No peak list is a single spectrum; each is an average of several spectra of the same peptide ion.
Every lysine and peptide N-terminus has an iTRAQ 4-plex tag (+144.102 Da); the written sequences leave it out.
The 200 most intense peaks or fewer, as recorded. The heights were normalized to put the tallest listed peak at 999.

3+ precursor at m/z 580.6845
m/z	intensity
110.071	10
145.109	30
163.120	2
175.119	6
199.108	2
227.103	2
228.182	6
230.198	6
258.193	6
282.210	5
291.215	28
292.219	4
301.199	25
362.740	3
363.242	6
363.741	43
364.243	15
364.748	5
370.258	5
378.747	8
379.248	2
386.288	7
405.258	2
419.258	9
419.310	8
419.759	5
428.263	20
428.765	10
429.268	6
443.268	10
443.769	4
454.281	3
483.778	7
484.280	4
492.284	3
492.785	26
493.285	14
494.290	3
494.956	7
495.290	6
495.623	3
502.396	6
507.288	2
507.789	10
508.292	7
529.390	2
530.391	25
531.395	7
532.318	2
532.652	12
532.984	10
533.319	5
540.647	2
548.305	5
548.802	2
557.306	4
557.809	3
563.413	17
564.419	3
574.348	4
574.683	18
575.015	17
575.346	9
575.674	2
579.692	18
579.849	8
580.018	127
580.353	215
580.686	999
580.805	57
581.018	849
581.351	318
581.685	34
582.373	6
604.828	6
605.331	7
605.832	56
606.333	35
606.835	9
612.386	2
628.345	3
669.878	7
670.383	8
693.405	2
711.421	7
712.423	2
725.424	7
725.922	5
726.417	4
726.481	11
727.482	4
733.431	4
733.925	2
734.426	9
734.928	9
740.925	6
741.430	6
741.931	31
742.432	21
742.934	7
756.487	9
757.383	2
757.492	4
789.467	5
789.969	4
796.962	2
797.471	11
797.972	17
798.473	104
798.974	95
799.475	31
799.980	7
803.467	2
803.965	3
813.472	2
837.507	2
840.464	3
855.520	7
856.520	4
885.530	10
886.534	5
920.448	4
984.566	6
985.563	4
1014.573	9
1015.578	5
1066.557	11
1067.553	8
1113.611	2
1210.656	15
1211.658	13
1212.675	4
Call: IKPEEEYKK
Conf.: 99%
Mods: only the fixed ones; Molecular formula: C69[13C]12H134N16[15N]4O21; Calculated monoisotopic mass: 1739.0316 Da; Share of listed intensity explained: 76%; Bond coverage: 8 of 8; Order taken from the database: none
Peak assignments:
p+++ 580.686
p+++ isotope 581.018
p+++ 2nd isotope 581.351
y7++ 605.832
y3++ 363.741
y7++ isotope 606.333
p+++ 3rd isotope 581.685
y8++ 741.931
intact tag 145.109
y1+ 291.215
y5++ 492.785
b2+ 530.391
y8++ isotope 742.432
y4++ 428.263
p-H2O+++ 574.683
p-H2O+++ isotope 575.015
y2+ 563.413
y3++ isotope 364.243
y7+ 1210.656
y5++ isotope 493.285
y7+ isotope 1211.658
y3+ 726.481
b6++ 507.789
b5+ 885.530
y4++ isotope 428.765
b5++ 443.268
b6+ 1014.573
b4+ 756.487
y7++ 2nd isotope 606.835
p-H2O+++ 2nd isotope 575.346
y4-H2O++ 419.258
b4++ 378.747
b8++ 725.424
y8+++ 494.956
y4+ 855.520
y8++ 2nd isotope 742.934
y5-H2O++ 483.778
b2+ isotope 531.395
b6++ isotope 508.292
a2+ 502.396
y4++ 2nd isotope 429.268
a1+ 230.198
b1+ 258.193
y8+++ isotope 495.290
y5+ 984.566
b6+ isotope 1015.578
y4-H2O++ isotope 419.759
y3++ 2nd isotope 364.748
y2++ 282.210
b8++ isotope 725.922
y6-H2O++ 548.305
internal KP 370.258
b5+ isotope 886.534
y6++ 557.306
y1+ isotope 292.219
b4+ isotope 757.492
y7+ 2nd isotope 1212.675
internal PEEEYK 920.448
y3+ isotope 727.482
b8++ 2nd isotope 726.417
y5+ isotope 985.563
b5++ isotope 443.769
y5-H2O++ isotope 484.280
y4+ isotope 856.520
internal KPEE 628.345
y2+ isotope 564.419
y8+++ 2nd isotope 495.623
y6++ isotope 557.809
internal PE-CO 199.108
internal PE 227.103
y6+ 1113.611
p-H2O+++ 3rd isotope 575.674
y6-H2O++ isotope 548.802
b4++ isotope 379.248
y4-H2O+ 837.507

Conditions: Taxonomy: Plasmodium falciparum. The technique used to fragment the peptides was HCD.